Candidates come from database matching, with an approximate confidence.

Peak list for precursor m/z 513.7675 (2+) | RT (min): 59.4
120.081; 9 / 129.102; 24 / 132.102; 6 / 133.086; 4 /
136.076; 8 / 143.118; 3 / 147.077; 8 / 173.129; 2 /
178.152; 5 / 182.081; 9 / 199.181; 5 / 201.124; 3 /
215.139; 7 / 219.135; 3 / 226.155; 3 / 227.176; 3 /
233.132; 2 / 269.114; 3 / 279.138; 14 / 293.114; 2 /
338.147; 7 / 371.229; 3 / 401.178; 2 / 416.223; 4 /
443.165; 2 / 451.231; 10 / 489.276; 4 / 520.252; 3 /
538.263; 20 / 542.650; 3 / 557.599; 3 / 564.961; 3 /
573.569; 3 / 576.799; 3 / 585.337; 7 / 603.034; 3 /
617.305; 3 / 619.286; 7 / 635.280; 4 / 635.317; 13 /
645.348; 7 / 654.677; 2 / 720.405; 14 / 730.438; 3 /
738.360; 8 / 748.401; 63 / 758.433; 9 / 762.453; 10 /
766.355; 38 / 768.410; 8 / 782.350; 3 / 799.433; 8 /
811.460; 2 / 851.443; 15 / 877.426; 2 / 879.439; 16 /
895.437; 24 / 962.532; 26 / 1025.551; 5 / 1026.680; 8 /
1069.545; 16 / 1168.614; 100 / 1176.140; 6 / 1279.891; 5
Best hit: AEHLSPLM(ox)L, near certain, 99%
Modified residues: oxidation on M8
Chemical formula: C45H75N11O14S
Mass error: -1.1 ppm
Share of listed intensity explained: 32%
Backbone bonds with an ion: 6 of 8
Taxon: Homo sapiens
Peak annotations: y1 (132.102), y2 (279.138), y4 (489.276), b3 (338.147), b4 (451.231), b5 (538.263), b6 (635.317), b7 (748.401), b8 (895.437), y2-CH4SO (215.139), y7-CH4SO (762.453), b5-H2O (520.252), b6-H2O (617.305), b8-H2O (877.426), a7 (720.405)

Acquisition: The origin of the sample is Homo sapiens. Sample preparation did not include digestion with a protease. MS used: Q Exactive HF.